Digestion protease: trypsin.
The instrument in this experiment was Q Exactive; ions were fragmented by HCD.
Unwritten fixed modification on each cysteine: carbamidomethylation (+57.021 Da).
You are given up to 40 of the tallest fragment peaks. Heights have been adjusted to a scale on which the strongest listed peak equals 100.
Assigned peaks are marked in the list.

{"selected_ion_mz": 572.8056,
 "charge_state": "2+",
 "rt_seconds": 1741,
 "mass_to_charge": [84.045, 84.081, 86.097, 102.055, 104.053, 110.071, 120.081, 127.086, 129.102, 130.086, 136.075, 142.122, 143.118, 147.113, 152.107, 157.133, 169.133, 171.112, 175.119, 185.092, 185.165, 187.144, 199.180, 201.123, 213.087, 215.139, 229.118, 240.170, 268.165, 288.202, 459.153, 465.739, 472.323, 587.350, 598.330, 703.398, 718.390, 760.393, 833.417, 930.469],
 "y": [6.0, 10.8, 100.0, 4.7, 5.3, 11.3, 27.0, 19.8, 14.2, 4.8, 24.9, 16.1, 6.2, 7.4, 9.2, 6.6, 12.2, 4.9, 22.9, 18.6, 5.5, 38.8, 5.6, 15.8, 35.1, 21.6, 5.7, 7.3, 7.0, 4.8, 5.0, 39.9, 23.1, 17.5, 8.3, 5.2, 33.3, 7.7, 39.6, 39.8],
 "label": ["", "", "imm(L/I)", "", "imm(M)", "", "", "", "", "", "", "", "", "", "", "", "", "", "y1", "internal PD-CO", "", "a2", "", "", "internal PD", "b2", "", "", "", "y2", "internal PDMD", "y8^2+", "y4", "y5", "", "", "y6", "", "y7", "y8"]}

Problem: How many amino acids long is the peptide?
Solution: 10 residues.

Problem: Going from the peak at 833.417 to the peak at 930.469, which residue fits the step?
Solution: A difference of 97.052 is observed; it matches proline (P), residue mass 97.053.

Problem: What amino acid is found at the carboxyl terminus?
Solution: That is arginine (R).

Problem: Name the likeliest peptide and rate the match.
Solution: LTPDMDALIR (confidence 99%)

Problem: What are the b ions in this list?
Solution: b2.

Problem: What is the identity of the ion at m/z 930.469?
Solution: The ion y8 accounts for m/z 930.469: the last 8 residues (PDMDALIR), charge 1+.